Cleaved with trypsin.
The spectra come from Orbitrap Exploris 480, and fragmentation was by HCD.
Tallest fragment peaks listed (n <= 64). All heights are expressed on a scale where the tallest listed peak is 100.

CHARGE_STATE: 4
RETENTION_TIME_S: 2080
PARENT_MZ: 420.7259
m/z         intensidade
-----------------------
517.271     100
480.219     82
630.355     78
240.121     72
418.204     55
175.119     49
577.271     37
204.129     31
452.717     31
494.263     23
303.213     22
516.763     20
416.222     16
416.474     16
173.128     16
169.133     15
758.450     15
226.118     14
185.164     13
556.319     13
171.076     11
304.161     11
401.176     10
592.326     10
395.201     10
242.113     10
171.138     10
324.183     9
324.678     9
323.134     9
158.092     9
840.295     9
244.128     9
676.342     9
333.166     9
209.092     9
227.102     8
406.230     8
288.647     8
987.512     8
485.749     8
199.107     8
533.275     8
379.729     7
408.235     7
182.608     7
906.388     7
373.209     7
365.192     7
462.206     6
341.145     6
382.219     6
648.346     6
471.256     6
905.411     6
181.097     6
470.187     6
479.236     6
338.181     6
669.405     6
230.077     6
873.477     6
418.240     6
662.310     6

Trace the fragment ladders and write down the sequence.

Converting the precursor at m/z 420.7259 (4+) to neutral mass gives 1678.874 Da.

y series, C-terminal end first, starting from the mass of water plus a proton (19.018):
y1 175.119: +156.101 = R
y2 304.161: +129.042 = E
y3 418.204: +114.043 = N
y4 517.271: +99.067 = V
y5 630.355: +113.084 = L/I
y6 758.450: +128.095 = K
y7 873.477: +115.027 = D
y8 987.512: +114.035 = N
Subtracting the last y ion from MH+: 692.37 = residues not identified by this step

b ions: N-terminus first, starting mass one proton (1.007):
b2 226.118: +225.111 = possibly P + Q
b3 382.219: +156.101 = R

Across the two ladders, b 382.219 to the complement of y 987.512: 311.16 = residues not identified by this step

From these steps alone: [gap 225.111]R[gap 311.16]NDKLVNER. Any L could be I.

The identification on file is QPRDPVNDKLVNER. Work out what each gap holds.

QP weighs 225.111, for the gap of 225.111.
DPV weighs 311.148, for the gap of 311.16.
Total: 1678.875 Da calculated, 1678.874 Da from the precursor.

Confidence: secure, 99%
Fragment annotation:
158.092	y1-17
175.119	y1
182.608	b3-18^2+
209.092	b2-17
226.118	b2
230.077	internal ND
240.121	b4-18^2+
244.128	internal DK
288.647	b5-18^2+
304.161	y2
338.181	b6-18^2+
365.192	b3-17
379.729	y6^2+
382.219	b3
395.201	b7-18^2+
401.176	y3-17
416.222	parent-18^4+
416.474	parent-18^4+ 13C
418.204	y3
452.717	b8-18^2+
471.256	internal NDKL
479.236	b4-18
480.219	b4-17
485.749	y8-17^2+
494.263	y8^2+
516.763	b9-18^2+
517.271	y4
577.271	b5-17
592.326	y10^2+
630.355	y5
676.342	b6-17
758.450	y6
873.477	y7
905.411	b8-17
987.512	y8